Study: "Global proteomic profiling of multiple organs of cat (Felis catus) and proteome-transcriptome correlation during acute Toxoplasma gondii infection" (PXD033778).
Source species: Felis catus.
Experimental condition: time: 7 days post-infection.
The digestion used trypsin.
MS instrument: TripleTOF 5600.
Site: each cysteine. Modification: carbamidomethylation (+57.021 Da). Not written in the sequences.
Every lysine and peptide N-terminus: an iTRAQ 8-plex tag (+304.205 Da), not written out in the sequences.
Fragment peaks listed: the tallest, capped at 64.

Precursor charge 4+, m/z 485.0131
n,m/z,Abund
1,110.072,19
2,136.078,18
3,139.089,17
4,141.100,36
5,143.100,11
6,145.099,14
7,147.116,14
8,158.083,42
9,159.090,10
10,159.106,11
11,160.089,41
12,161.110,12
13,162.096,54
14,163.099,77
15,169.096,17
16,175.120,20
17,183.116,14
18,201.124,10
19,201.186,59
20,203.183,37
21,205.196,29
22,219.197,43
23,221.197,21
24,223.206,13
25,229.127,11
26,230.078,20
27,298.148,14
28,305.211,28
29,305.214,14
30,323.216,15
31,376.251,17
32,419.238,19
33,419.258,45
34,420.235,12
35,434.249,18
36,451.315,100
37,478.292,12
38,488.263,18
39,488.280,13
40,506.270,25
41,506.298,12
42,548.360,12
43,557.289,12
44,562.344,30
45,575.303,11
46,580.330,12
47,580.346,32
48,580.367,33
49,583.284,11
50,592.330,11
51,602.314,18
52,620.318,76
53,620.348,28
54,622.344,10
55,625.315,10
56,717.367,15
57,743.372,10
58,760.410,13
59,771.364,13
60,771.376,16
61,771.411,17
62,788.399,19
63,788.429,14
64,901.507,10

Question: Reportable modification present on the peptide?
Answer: None.

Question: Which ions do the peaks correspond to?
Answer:
m/z 451.315: y1
m/z 580.367: y2
m/z 419.258: b1
m/z 620.318: b3
m/z 788.429: b5
m/z 901.507: b6
m/z 562.344: y2-H2O
m/z 488.280: b2-H2O
m/z 602.314: b3-H2O
m/z 478.292: a2
m/z 592.330: a3
m/z 305.214: intact tag

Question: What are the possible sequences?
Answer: NSNPALNDNLEK
Est. probability: 0.99
Other contenders: -

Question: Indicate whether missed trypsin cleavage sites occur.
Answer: No.

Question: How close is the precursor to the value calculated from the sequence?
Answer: Since the calculated m/z is 485.0192, the error works out to -12.5 ppm.